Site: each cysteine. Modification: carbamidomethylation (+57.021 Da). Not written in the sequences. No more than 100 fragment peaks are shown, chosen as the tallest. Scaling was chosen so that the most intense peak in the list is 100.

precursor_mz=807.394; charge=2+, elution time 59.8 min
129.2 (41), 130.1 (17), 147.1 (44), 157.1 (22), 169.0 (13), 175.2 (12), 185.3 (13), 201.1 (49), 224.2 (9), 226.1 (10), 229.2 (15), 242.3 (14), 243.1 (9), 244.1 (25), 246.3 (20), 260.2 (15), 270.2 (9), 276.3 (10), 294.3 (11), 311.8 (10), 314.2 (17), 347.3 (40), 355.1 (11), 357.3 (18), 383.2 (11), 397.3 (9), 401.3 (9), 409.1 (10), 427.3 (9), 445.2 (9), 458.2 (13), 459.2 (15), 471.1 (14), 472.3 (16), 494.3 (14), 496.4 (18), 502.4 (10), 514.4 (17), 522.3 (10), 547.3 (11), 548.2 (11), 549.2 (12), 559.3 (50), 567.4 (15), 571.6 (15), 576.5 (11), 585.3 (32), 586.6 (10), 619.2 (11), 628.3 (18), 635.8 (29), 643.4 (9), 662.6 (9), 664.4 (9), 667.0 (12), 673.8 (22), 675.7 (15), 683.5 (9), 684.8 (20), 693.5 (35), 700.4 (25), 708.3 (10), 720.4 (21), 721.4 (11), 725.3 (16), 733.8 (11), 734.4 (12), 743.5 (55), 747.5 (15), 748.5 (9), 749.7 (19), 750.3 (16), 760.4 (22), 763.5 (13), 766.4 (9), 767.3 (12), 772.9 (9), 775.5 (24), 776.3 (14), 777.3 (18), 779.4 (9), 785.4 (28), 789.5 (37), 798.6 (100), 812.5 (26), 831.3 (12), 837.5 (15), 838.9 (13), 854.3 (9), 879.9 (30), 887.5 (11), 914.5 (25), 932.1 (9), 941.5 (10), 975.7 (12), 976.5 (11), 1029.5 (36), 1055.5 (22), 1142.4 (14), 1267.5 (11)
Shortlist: {"DLDKLDHW[Dioxidation]PDTVK": 0.90}
Modified residues: dioxidation on W8 | Molecular formula: C71H108N18O25 | Calculated mass: 1612.7733 Da | Explained intensity: 36%
Fragment ions: y1 at 147.1, y2 at 246.3, y3 at 347.3, y5 at 559.3, y6 at 777.3, y7 at 914.5, y8 at 1029.5, y9 at 1142.4, y11^2 at 693.5, b4 at 472.3, b5 at 585.3, b6 at 700.4, b7 at 837.5, b8 at 1055.5, y1-H2O at 129.2, y6-NH3 at 760.4, b5-H2O at 567.4, a2 at 201.1, b2 or y2-NH3 at 229.2, prec-H2O^2 at 798.6

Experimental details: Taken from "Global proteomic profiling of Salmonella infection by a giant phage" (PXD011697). organism=Salmonella phage SPN3US. Conditions of this sample: material: cells; medium: M9CA medium with glucose. The digesting enzyme was trypsin. Spectra from Orbitrap Fusion Lumos. The fragment scans are low resolution (about ±0.5 m/z).